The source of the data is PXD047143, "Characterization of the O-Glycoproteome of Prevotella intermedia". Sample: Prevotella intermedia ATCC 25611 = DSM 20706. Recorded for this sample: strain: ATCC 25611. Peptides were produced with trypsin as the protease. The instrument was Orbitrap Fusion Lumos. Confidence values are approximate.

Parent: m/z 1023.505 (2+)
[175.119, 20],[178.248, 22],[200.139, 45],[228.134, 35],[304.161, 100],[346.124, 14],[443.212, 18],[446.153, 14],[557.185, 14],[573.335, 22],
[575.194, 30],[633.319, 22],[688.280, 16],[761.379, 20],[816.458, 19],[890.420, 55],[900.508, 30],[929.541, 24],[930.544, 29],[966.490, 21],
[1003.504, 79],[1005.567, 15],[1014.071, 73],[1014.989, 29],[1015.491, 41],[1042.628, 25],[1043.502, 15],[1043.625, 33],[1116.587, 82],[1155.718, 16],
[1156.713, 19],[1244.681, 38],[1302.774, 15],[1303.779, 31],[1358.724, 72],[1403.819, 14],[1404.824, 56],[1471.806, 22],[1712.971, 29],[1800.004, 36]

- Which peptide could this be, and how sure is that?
  DNSEEINKLLEQTLDER (secure)

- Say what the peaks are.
  175.119 -> y1+, 200.139 -> int IN-CO, 228.134 -> int IN, 304.161 -> y2+, 346.124 -> int SEE, 446.153 -> b4+, 557.185 -> b5-H2O+, 575.194 -> b5+, 633.319 -> y5+, 688.280 -> b6+, 761.379 -> y6+, 890.420 -> y7+, 1003.504 -> y8+, 1014.989 -> p-NH3++, 1015.491 -> p-NH3++ isotope, 1043.502 -> b9+, 1116.587 -> y9+, 1244.681 -> y10+, 1358.724 -> y11+, 1471.806 -> y12+